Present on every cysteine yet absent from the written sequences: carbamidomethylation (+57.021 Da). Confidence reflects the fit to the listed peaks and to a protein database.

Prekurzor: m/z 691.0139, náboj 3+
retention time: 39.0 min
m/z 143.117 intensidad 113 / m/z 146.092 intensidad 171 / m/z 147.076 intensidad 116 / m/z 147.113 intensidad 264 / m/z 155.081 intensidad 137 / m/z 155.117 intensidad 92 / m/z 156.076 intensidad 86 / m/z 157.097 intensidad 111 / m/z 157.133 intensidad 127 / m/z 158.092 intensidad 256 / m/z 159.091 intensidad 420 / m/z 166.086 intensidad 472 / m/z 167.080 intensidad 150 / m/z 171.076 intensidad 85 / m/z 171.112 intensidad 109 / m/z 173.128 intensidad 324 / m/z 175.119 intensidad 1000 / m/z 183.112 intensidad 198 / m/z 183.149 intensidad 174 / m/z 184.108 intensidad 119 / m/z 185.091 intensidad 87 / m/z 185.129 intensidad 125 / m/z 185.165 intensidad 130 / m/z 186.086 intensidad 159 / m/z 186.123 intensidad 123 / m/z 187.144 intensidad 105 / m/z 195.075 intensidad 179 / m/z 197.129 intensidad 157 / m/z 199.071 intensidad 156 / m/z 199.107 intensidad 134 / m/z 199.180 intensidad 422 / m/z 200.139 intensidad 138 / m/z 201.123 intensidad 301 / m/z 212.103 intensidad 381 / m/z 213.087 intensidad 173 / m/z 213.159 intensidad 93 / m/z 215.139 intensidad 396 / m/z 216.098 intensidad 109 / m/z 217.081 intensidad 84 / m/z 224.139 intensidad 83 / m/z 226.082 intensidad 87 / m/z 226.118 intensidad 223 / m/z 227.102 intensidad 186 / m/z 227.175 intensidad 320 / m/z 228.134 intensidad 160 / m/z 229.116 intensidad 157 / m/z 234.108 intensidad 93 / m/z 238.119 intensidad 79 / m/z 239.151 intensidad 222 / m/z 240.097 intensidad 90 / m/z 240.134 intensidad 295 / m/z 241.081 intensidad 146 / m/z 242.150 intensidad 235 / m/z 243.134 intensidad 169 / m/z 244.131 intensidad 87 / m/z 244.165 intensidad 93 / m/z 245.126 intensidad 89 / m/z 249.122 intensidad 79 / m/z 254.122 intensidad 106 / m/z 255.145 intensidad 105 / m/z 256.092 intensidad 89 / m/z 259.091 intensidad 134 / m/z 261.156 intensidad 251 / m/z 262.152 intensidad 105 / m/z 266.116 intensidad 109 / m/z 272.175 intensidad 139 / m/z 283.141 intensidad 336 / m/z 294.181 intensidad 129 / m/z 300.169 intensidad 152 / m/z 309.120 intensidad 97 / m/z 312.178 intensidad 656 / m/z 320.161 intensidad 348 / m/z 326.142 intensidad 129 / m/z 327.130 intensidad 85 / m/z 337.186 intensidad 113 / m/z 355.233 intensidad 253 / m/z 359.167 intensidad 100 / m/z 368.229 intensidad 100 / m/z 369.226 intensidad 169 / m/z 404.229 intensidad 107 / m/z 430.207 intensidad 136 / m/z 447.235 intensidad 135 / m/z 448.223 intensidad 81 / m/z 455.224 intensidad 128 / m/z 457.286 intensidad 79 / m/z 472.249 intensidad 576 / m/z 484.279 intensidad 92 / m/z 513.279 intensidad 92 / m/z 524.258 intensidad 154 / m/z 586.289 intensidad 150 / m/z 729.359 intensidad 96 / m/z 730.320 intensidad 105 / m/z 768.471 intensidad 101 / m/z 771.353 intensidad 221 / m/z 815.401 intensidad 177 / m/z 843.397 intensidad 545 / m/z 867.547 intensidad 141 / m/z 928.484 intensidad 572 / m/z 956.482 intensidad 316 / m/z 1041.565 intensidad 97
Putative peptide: NRIESEGGLIETWNPNNK (leaning)
Peak annotations: y1 = 147.113 | y2 = 261.156 | y4 = 472.249 | y5 = 586.289 | b4 = 513.279 | b6 = 729.359 | b8 = 843.397 | b9 = 956.482 | y2-NH3 = 244.131 | y4-NH3 = 455.224 | b2-NH3 = 254.122 | b3-NH3(2+) = 184.108 | a8 = 815.401 | a9 = 928.484 | imm. W = 159.091

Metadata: The sample was digested using trypsin. Fragmentation used: HCD.